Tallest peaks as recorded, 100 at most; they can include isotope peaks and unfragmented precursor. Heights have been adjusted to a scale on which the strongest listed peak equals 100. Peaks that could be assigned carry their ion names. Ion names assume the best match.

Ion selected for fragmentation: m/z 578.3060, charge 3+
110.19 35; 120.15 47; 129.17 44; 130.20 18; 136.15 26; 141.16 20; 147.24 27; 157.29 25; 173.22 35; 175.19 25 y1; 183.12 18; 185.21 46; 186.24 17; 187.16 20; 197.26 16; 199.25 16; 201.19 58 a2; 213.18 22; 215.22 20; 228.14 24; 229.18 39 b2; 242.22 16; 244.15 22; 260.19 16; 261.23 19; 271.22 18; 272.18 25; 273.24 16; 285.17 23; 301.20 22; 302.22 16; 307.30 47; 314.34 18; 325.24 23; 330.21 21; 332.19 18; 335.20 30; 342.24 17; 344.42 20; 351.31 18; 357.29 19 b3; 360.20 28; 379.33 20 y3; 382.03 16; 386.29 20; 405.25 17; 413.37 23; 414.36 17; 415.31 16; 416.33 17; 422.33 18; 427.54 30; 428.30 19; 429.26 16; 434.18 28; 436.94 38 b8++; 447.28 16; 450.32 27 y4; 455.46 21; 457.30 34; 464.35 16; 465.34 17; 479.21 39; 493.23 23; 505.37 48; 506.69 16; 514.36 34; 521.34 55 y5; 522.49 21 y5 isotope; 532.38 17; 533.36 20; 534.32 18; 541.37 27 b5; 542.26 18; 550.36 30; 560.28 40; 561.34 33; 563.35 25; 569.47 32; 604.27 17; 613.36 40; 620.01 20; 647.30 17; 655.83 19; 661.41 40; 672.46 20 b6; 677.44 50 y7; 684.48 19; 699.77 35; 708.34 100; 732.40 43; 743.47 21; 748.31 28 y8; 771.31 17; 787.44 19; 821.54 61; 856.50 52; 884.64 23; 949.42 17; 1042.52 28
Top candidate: VEQALMVTIAGVAAGM[+15.9949]R, 70% or VEQALM[+15.9949]VTIAGVAAGMR, 30%
Localization is not certain.
Measured neutral mass: 1731.896 Da

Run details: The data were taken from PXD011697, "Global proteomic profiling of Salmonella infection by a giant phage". Sample details: organism: Salmonella enterica serovar Typhimurium; material: cells; medium: M9CA medium with glucose. Digestion: trypsin. The instrument in this experiment was Orbitrap Fusion Lumos. Expect fragment mass errors of up to 0.5 m/z.